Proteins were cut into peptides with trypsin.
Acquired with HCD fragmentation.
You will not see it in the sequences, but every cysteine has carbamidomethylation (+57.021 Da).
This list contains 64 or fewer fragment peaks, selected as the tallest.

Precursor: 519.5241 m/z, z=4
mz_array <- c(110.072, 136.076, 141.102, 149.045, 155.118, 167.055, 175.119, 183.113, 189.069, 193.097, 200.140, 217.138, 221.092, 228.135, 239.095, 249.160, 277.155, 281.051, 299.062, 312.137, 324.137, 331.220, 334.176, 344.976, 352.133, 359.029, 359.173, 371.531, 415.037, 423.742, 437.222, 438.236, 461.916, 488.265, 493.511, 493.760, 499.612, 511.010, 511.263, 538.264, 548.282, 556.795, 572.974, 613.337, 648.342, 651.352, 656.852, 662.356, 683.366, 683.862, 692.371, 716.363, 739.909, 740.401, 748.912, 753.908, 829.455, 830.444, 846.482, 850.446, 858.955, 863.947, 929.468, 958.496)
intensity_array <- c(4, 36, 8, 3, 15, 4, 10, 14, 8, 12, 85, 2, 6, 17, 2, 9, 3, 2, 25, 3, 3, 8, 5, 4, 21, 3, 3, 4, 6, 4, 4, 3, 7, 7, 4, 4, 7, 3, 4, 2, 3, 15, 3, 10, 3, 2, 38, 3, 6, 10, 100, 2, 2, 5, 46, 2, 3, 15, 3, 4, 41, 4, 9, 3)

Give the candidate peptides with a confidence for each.
NIMGYIASLHELATTERR
Probability correct: 99%

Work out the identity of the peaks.
H immonium: 110.072
Y immonium: 136.076
y1: 175.119
MG internal: 189.069
GY-CO internal: 193.097
a2: 200.140
GY internal: 221.092
b2: 228.135
YI-CO internal: 249.160
YI internal: 277.155
y2: 331.220
GYI internal: 334.176
MGY internal: 352.133
b3: 359.173
y9^3+: 371.531
y7^2+: 423.742
y11^3+: 438.236
y12^3+: 461.916
y8^2+: 488.265
y13^3+: 499.612
y9-NH3^2+: 548.282
y9^2+: 556.795
y15^3+: 572.974
y10^2+: 613.337
y11-NH3^2+: 648.342
y11^2+: 656.852
y5: 662.356
y12-H2O^2+: 683.366
y12-NH3^2+: 683.862
y12^2+: 692.371
y6-NH3: 716.363
y13-H2O^2+: 739.909
y13-NH3^2+: 740.401
y13^2+: 748.912
y7-NH3: 829.455
y14^2+: 830.444
y7: 846.482
y15-NH3^2+: 850.446
y15^2+: 858.955
y8-NH3: 958.496

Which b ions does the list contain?
b2 and b3.

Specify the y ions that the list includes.
y1, y2, y5, y7, y8, y9, y10, y11, y12, y13, y14 and y15.

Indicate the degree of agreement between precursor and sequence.
Error in ppm: +2.1 (calculated m/z 519.5230).

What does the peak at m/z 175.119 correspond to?
m/z 175.119 is due to y1, that is, the last residue (R), charge 1+.